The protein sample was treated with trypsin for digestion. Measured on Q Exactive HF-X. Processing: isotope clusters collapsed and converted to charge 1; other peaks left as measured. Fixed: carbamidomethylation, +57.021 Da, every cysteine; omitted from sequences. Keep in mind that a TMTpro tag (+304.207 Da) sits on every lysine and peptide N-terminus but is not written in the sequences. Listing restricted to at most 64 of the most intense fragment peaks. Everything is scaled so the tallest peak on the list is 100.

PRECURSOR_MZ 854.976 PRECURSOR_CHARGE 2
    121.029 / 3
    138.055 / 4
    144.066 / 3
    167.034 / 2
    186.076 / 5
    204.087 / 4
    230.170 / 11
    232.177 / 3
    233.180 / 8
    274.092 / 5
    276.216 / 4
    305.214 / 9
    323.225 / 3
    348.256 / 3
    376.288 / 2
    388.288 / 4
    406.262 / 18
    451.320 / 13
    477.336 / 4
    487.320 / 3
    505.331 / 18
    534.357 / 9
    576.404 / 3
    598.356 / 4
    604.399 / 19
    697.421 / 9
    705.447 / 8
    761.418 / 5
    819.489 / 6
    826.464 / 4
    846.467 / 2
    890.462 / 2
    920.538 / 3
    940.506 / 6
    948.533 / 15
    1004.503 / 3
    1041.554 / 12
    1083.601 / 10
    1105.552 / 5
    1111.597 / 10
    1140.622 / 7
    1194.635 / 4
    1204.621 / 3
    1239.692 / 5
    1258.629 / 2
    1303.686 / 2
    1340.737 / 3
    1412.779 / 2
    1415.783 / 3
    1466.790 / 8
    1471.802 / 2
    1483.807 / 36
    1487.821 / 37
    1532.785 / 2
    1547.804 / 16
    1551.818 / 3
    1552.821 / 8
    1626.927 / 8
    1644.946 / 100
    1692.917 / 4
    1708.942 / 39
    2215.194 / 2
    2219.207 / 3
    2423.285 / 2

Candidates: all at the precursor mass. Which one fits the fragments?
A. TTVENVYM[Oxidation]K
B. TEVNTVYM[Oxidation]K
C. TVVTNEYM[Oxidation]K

Chosen: C (TVVTNEYM[Oxidation]K). Ion types: b and y; matched: 8 for A, 8 for B and 16 for C.

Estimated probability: 99%
Ion assignments:
* 451.320 = y1
* 598.356 = y2
* 761.418 = y3
* 890.462 = y4
* 1004.503 = y5
* 1105.552 = y6
* 1204.621 = y7
* 1303.686 = y8
* 406.262 = b1
* 505.331 = b2
* 604.399 = b3
* 705.447 = b4
* 819.489 = b5
* 948.533 = b6
* 1111.597 = b7
* 1258.629 = b8
* 534.357 = y2-CH4SO
* 697.421 = y3-CH4SO
* 826.464 = y4-CH4SO
* 940.506 = y5-CH4SO
* 1041.554 = y6-CH4SO
* 1140.622 = y7-CH4SO
* 1239.692 = y8-CH4SO
* 487.320 = b2-H2O
* 1194.635 = b8-CH4SO
* 477.336 = a2
* 576.404 = a3
* 920.538 = a6
* 1083.601 = a7
* 846.467 = prec-NH3++
* 1708.942 = prec
* 305.214 = whole tag